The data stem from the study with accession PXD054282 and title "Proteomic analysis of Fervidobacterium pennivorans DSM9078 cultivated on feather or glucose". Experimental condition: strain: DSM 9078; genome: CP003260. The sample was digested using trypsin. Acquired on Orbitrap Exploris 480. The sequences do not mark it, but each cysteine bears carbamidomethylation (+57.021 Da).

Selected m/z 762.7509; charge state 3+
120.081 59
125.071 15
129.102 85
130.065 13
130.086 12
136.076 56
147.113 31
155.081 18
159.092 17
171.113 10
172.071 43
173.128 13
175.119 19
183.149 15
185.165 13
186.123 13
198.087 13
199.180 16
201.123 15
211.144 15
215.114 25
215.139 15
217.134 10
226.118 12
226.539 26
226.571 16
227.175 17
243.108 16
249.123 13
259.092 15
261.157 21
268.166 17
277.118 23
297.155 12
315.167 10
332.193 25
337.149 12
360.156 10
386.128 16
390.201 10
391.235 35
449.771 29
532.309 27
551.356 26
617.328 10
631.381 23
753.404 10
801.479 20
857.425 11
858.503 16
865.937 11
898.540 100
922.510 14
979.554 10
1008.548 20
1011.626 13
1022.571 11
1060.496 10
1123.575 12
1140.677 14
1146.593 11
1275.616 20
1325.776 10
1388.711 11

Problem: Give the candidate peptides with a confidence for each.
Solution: GGGASLEFLEGKELPGIVSIANK [99%]

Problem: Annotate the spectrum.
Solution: y9 = 898.540; y1-H2O = 129.102; F immonium = 120.081; b3 = 172.071; y1 = 147.113; y9(2+) = 449.771; y5 = 532.309; y3 = 332.193; a4 = 215.114; int(EF) = 277.118; y6 = 631.381; y2 = 261.157; y8 = 801.479; b13 = 1275.616; int(PG) = 155.081; int(LPG) = 268.166; b4 = 243.108; int(SL) = 201.123; int(LP) = 211.144; int(LP-CO) = 183.149; y11 = 1140.677; y17(2+) = 922.510; y10 = 1011.626; int(EF-CO) = 249.123; int(GK) = 186.123; int(SL-CO) = 173.128; y1-NH3 = 130.086; b12 = 1146.593; y19(2+) = 1022.571; b14 = 1388.711; y13 = 1325.776; y3-NH3 = 315.167; int(LEF) = 390.201; int(GI) = 171.113

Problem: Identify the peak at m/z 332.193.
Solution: m/z 332.193 is labelled y3, which refers to the last 3 residues (ANK), charge 1+.

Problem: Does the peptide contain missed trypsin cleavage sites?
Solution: The peptide has 1, after K12.

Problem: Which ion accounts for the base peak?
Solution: The peak at m/z 898.540 is y9: the last 9 residues (PGIVSIANK), charge 1+.